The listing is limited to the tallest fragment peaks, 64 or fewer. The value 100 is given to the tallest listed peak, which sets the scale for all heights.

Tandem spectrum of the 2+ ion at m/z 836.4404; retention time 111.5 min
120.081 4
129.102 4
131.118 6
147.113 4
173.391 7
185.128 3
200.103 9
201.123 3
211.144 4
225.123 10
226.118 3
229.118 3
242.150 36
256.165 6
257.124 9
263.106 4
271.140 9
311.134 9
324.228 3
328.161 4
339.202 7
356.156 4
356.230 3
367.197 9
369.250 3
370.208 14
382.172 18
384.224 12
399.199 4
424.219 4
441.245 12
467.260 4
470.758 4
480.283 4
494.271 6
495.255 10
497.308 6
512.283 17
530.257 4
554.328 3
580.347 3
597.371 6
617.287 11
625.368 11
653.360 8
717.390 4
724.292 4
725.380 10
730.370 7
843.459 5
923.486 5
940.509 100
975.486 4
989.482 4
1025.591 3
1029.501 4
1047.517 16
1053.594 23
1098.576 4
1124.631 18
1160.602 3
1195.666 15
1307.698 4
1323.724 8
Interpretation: not identified

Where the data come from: Experimental condition: organism: human gut microbiota; material: fecal microbes (stool). Protein cleavage by trypsin. Note that the data were acquired on Orbitrap Fusion with HCD fragmentation.